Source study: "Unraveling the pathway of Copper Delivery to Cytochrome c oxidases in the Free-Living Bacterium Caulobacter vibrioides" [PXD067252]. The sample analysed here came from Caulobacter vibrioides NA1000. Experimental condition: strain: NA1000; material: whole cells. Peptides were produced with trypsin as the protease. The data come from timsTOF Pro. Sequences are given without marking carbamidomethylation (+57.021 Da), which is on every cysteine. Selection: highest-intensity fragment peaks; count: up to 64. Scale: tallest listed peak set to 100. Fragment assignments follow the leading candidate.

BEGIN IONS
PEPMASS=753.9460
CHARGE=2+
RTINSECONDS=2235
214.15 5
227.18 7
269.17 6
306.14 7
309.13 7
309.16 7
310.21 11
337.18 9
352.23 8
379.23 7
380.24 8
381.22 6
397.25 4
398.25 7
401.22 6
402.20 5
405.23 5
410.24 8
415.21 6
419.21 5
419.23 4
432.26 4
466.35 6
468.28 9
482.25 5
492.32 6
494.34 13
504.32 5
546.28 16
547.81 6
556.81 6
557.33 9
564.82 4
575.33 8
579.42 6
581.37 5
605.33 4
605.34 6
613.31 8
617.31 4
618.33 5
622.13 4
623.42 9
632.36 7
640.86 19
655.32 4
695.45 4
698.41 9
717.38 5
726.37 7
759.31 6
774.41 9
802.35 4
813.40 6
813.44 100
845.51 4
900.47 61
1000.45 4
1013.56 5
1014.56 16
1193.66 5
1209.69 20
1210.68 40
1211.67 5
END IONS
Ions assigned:
546.28 y4
617.31 y5
813.44 y7
900.47 y8
1013.56 y9
556.81 y10^2+
1209.69 y11
605.34 y11^2+
640.86 y12^2+
227.18 b2
494.34 b5
547.81 y10-18^2+
310.21 int(PVL)
First choice: LLAPVLSPVAHYAR, 99%
PTMs: none
Monoisotopic mass: 1505.8718 Da
Precursor mass error: +3.7 ppm
Matched intensity: 44%
Backbone bonds with an ion: 8 of 13
Source protein: Methyltransferase (CCNA_01056, A0A0H3C6D5)
Location: 51-64
Taxon: Caulobacter vibrioides
Observed mass: 1505.877 Da
Order not shown by the fragments: P8-V9, H11-R14